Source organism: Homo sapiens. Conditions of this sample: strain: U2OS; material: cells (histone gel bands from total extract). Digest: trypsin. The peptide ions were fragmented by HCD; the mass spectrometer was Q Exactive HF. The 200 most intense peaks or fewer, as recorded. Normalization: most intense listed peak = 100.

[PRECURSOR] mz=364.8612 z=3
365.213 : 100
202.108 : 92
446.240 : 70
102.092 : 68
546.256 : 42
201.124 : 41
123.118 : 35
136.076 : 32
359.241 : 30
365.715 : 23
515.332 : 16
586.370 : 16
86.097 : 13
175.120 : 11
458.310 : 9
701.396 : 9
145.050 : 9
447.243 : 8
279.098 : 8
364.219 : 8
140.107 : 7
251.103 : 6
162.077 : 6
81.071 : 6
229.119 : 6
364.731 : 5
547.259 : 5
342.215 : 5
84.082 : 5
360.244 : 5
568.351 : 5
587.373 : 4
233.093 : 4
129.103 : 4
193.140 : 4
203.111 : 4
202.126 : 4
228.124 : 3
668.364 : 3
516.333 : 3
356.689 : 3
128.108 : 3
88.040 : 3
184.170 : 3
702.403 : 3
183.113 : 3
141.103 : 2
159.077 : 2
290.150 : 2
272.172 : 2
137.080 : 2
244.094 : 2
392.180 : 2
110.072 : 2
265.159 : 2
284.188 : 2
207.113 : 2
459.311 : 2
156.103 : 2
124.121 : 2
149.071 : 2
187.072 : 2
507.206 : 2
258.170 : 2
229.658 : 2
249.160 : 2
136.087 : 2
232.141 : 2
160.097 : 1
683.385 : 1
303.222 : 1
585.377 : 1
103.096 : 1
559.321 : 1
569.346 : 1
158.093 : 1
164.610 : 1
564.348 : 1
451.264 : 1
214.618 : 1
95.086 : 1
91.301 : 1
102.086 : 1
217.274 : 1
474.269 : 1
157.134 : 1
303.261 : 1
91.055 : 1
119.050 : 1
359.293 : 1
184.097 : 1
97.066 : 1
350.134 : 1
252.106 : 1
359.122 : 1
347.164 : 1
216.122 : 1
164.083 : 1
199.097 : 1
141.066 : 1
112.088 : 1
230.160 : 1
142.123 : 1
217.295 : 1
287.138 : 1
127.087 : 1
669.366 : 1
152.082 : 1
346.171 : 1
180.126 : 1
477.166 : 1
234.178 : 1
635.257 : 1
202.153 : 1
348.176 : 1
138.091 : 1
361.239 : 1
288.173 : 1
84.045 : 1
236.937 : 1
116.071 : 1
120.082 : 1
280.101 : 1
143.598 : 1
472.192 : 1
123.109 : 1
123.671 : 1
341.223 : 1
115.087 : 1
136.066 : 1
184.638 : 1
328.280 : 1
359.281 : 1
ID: DLYDAGVK[+56.0262]R, 0.90
Mods: propionylation on K8; Molecular formula: C48H77N13O16; Precursor error: +0.6 ppm; Matched intensity: 27%; Cleavages seen: 7 of 8; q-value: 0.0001; Order taken from the database: D1-L2
What each peak is:
201.124: a2
136.076: Imm-Y
359.241: y2
515.332: y4
586.370: y5
86.097: Imm-L/I
175.120: y1
458.310: y3
701.396: y6
229.119: b2
342.215: y2-17
360.244: y2 isotope
587.373: y5 isotope
202.126: a2 isotope
516.333: y4 isotope
88.040: a1
702.403: y6 isotope
137.080: Imm-Y isotope
244.094: internal DAG
392.180: b3
459.311: y3 isotope
507.206: b4
258.170: y4^2
229.658: y3^2
683.385: y6-18
569.346: y5-17
158.093: y1-17
350.134: internal YDA
112.088: Imm-R-17
230.160: y3^2 isotope
180.126: y2^2